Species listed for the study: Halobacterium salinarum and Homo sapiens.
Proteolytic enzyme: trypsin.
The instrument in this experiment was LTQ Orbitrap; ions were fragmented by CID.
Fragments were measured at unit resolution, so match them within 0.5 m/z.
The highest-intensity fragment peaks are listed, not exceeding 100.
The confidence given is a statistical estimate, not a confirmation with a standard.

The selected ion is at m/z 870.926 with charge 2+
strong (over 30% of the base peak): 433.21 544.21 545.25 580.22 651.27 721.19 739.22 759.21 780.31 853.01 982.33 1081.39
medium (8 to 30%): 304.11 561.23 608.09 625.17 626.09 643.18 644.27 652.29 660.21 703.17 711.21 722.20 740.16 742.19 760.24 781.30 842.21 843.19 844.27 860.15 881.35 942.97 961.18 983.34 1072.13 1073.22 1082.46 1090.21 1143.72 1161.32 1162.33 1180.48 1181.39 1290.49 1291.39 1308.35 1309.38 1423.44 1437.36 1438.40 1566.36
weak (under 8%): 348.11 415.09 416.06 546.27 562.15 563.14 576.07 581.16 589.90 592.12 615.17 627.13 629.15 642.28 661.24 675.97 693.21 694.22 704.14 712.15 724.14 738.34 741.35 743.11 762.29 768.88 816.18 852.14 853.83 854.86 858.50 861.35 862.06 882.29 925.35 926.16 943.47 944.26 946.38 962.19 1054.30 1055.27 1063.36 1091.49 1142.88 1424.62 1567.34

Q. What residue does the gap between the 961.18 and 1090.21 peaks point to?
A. The spacing comes out at 129.03. That corresponds to glutamate (E), residue mass 129.04.

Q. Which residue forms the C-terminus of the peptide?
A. It is arginine (R).

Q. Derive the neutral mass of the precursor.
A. Neutral mass = 2 × (m/z − 1.00728) = 1739.837 Da.

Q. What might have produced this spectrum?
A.
#1 GFINEVVTTEAFEER, 99%

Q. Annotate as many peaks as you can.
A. 304.11 y(2), 433.21 y(3), 544.21 b(5)-NH3, 561.23 b(5), 580.22 y(4), 581.16 y(4) iso1, 642.28 b(6)-H2O, 643.18 b(6)-NH3, 644.27 b(6)-NH3 iso1, 651.27 y(5), 652.29 y(5) iso1, 660.21 b(6), 661.24 b(6) iso1, 742.19 b(7)-NH3, 743.11 b(7)-NH3 iso1, 759.21 b(7), 760.24 b(7) iso1, 762.29 y(6)-H2O, 768.88 y(13)++, 780.31 y(6), 781.30 y(6) iso1, 842.21 b(8)-H2O or y(14)++, 843.19 b(8)-NH3, 844.27 b(8)-NH3 iso1, 860.15 b(8), 861.35 b(8) iso1, 881.35 y(7), 882.29 y(7) iso1, 943.47 b(9)-H2O, 944.26 b(9)-NH3, 961.18 b(9), 962.19 b(9) iso1, 982.33 y(8), 983.34 y(8) iso1, 1063.36 y(9)-H2O, 1081.39 y(9), 1082.46 y(9) iso1, 1090.21 b(10), 1161.32 b(11), 1162.33 b(11) iso1, 1180.48 y(10), 1181.39 y(10) iso1, 1290.49 b(12)-H2O, 1291.39 b(12)-H2O iso1, 1308.35 b(12), 1423.44 y(12), 1424.62 y(12) iso1, 1437.36 b(13), 1438.40 b(13) iso1

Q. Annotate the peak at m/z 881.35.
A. m/z 881.35 is due to y(7), that is, the last 7 residues (TEAFEER), charge 1+.